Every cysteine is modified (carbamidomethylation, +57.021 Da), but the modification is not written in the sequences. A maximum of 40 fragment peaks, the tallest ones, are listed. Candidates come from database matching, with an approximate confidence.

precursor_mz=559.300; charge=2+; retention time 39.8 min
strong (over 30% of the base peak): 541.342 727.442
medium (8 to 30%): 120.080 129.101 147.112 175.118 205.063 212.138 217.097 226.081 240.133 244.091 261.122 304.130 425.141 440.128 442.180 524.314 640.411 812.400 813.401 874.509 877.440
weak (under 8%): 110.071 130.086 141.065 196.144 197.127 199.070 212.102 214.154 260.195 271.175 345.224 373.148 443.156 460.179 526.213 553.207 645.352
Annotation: 541.34 [y5], 727.44 [y7], 120.08 [immonium F], 874.51 [y8], 640.41 [y6], 244.09 [b2], 226.08 [b2-H2O], 175.12 [y1], 524.31 [y5-NH3], 271.18 [y5++], 460.18 [b4-H2O], 197.13 [VP internal], 373.15 [b3-H2O], 345.22 [y3]
What it could be: {"ENFSVPVGLR": 0.99}
Explained intensity: 51%; Backbone bonds with an ion: 6 of 9; Taxon: Homo sapiens

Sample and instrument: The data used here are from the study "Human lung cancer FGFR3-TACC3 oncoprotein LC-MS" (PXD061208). The sample was prepared from Homo sapiens. The sample: strain: A549; material: cell lysate immunoprecipitate; extract: anti-FLAG immunoprecipitation. Proteolysis was carried out with trypsin. Acquisition: HCD on Orbitrap Exploris 480.